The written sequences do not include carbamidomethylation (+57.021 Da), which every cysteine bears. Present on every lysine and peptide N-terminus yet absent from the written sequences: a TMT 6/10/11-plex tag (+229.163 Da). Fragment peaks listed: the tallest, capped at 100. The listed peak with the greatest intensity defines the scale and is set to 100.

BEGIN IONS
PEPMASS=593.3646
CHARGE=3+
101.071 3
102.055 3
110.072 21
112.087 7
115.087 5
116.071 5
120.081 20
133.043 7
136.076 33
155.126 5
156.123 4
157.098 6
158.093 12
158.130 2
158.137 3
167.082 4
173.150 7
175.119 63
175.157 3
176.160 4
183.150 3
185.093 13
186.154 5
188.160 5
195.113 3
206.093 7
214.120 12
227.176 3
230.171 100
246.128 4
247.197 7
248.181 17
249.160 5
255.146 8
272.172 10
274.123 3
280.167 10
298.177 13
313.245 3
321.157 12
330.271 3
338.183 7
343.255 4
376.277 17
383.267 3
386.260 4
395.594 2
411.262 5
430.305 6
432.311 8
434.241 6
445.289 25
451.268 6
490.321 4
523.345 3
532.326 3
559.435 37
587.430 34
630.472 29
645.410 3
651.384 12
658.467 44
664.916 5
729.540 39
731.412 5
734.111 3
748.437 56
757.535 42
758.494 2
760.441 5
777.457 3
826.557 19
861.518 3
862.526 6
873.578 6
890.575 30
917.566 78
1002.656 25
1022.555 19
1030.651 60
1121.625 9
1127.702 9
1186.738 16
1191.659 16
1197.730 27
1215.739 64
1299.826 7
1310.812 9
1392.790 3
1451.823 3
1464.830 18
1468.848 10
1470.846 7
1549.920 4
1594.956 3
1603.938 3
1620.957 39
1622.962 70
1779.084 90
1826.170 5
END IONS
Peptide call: KAVCLPSILYR
Reliability: near certain, 99%
Also possible: none in contention
Chemical formula: C76[13C]8H142N18[15N]2O19S
Calculated mass: 1777.0690 Da
Matched intensity: 52%
Backbone bonds with an ion: 9 of 10
Source protein: Endoribonuclease Dicer (DICER1, Q9UPY3)
Position in protein: 1050-1060
Taxon: Homo sapiens
Assigned peaks: {"112.087": "Imm-R-NH3", "133.043": "Imm-C(cam)", "136.076": "Imm-Y", "157.098": "int. PS-CO", "158.093": "y1-NH3", "167.082": "int. PS-H2O", "175.119": "y1", "185.093": "int. PS", "227.176": "int. IL", "230.171": "whole tag", "246.128": "int. CL-CO", "274.123": "int. CL", "280.167": "int. LPS-H2O", "298.177": "int. LPS", "321.157": "y2-NH3", "338.183": "y2", "411.262": "int. LPSI", "434.241": "y3-NH3", "451.268": "y3", "559.435": "a1", "587.430": "b1", "630.472": "a2", "651.384": "y5", "658.467": "b2", "729.540": "a3", "731.412": "y6-NH3", "748.437": "y6", "757.535": "b3", "861.518": "y7", "917.566": "b4", "1002.656": "a5", "1030.651": "b5", "1127.702": "b6", "1191.659": "y10"}

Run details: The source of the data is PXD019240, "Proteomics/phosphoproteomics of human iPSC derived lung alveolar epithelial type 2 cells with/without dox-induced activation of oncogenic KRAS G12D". The sample was sourced from Homo sapiens. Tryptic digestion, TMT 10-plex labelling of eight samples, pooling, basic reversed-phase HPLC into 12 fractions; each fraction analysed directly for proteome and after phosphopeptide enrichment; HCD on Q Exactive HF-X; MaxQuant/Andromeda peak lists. Sample conditions: strain: iPSC line with NKX2-1 GFP and SFTPC tdTomato reporters; material: iPSC-derived alveolar epithelial type 2 cells; genotype: doxycycline-inducible KRAS G12D in AAVS1; extract: whole proteome; tmt mix: doxycycline vs vehicle. Proteins were proteolysed with trypsin. What were the spectra measured on? Q Exactive HF-X. Fragment peaks have been charge-reduced to 1+ wherever their charge could be determined.